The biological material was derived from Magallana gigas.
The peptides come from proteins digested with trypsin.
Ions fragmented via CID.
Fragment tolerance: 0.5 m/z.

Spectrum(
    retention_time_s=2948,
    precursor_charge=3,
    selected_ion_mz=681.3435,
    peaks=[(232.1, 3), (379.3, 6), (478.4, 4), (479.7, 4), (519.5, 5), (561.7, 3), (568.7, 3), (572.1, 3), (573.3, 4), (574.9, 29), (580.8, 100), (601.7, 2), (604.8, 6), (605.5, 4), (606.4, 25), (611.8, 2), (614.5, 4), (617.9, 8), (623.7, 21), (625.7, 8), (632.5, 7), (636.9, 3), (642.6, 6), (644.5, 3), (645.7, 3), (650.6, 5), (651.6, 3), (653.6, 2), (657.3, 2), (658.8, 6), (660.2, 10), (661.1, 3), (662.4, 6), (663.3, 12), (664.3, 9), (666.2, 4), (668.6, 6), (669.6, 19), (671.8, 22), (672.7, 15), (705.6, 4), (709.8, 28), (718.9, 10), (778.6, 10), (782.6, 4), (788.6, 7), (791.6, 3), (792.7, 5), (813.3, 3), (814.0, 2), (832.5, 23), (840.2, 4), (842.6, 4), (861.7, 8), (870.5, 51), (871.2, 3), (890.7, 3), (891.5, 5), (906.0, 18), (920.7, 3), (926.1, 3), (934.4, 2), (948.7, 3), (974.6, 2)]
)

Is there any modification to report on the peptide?
The answer is yes: acetylation on the N-terminus.

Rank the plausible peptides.
[+42.0106]-MEPSPQKGPQQSVQVFGR
Estimated confidence: almost certain

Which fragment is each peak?
* 580.8 = y16^3
* 870.5 = y16^2
* 709.8 = b13-H2O^2
* 606.4 = y5
* 832.5 = b15^2
* 623.7 = y17^3
* 669.6 = b12^2
* 906.0 = b16^2
* 660.2 = b12-H2O^2
* 718.9 = b13^2
* 778.6 = y14^2
* 861.7 = y16-H2O^2
* 379.3 = y3
* 573.3 = y10^2
* 478.4 = y4
* 705.6 = y6
* 232.1 = y2